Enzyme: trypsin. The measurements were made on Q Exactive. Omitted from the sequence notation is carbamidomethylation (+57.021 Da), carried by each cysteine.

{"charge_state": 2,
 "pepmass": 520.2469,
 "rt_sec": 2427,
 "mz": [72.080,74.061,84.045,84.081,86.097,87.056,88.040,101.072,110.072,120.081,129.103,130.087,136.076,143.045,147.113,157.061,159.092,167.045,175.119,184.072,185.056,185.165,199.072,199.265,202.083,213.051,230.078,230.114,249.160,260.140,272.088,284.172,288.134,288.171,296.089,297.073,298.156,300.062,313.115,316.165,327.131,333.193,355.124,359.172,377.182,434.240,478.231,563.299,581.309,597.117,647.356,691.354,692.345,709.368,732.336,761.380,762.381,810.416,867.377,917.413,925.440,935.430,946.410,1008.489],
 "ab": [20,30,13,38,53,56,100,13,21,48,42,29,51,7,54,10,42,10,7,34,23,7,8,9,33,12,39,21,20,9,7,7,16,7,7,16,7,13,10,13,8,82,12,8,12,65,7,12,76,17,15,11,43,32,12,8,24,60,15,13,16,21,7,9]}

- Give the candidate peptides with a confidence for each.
  NDTQFTWK
Conf.: 99%

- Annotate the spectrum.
  88.040 immonium D
333.193 y(2)
581.309 y(4)
434.240 y(3)
810.416 y(6)
87.056 a(1)
147.113 y(1)
120.081 immonium F
692.345 y(5)-NH3
129.103 y(1)-H2O
159.092 immonium W
230.078 b(2)
84.081 immonium K-NH3
202.083 a(2)
709.368 y(5)
74.061 immonium T
130.087 y(1)-NH3
230.114 internal TQ
288.134 internal TW
925.440 y(7)
101.072 immonium Q
316.165 y(2)-NH3
84.045 immonium Q-NH3
213.051 b(2)-NH3
563.299 y(4)-H2O
377.182 internal TQF
691.354 y(5)-H2O
313.115 b(3)-H2O
260.140 internal TW-CO
359.172 internal TQF-H2O
478.231 internal TQFT